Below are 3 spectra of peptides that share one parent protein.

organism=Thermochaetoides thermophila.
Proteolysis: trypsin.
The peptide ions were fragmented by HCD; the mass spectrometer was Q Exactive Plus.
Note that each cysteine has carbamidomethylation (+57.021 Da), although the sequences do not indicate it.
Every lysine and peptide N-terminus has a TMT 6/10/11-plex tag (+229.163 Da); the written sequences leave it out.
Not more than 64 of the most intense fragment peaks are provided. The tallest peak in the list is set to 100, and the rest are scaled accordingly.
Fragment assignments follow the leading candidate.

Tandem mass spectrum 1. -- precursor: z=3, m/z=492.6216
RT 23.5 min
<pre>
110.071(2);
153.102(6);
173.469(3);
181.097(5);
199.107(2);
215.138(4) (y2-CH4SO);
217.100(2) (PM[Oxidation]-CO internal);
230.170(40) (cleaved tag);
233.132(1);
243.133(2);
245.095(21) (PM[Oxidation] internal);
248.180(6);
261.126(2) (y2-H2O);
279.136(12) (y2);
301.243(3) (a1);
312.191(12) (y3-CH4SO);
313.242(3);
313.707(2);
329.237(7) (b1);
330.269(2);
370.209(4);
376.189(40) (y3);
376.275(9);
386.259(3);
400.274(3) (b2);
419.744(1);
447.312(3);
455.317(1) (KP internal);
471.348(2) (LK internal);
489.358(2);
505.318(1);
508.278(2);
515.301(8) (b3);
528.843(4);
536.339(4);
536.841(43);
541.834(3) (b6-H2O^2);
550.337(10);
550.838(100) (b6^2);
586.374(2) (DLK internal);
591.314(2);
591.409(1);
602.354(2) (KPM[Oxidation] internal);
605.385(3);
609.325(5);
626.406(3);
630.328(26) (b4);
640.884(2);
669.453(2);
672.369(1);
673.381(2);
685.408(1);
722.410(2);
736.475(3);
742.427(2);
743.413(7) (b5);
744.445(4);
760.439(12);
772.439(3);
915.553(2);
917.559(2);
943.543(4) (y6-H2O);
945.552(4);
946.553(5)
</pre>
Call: VADDLKPM[Oxidation]L [high, 99%]

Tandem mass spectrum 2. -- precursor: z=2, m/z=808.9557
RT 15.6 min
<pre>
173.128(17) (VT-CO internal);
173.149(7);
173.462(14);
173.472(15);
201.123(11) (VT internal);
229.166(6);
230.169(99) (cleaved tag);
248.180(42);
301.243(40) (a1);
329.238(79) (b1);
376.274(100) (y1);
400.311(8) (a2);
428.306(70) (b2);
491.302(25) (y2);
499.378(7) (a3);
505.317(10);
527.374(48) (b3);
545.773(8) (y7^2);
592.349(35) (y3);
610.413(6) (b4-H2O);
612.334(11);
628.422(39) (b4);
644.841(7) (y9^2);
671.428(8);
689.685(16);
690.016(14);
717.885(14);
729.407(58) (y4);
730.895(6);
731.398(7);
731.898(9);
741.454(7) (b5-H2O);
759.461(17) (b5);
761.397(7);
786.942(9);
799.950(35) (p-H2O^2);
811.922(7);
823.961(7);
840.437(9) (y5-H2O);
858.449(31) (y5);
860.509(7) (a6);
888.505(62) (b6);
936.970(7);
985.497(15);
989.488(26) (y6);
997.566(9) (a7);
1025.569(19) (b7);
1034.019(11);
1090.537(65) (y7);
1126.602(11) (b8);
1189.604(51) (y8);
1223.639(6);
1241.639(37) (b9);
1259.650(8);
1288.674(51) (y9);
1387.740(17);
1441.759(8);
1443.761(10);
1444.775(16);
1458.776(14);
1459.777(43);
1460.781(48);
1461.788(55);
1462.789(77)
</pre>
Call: VVVTMEHTDK [high, 99%]

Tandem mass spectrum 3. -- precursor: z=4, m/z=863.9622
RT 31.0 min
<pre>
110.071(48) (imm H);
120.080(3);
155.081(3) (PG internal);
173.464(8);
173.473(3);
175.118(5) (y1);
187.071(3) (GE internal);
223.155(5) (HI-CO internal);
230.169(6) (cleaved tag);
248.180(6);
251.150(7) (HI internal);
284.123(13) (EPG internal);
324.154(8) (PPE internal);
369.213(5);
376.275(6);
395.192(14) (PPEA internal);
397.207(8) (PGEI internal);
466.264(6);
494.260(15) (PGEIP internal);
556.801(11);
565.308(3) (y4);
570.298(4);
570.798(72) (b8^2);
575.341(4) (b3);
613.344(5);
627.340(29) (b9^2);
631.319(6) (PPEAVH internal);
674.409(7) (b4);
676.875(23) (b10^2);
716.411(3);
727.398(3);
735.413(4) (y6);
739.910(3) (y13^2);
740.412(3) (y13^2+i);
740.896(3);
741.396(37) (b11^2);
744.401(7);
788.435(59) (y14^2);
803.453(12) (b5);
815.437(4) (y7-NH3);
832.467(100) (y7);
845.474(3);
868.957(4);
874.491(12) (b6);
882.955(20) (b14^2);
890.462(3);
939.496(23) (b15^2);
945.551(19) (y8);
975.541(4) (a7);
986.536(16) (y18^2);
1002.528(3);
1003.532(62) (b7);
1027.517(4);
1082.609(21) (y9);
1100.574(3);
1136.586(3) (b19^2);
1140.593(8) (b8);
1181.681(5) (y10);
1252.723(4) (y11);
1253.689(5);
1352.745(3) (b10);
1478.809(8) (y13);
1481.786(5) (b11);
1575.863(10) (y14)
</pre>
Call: MTIVEAEHIVEPGEIPPEAVHLPGIYVQR [high, 99%]

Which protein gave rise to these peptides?
Succinyl-CoA:3-ketoacid-coenzyme A transferase (CTHT_0017510, G0S2K1, Chaetomium thermophilum).

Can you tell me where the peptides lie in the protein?
MTIVEAEHIVEPGEIPPEAVHLPGIYVQR (240-268), VVVTMEHTDK (444-453), VADDLKPML (515-523).

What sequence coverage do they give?
Out of 523 residues, 48; that is 9%.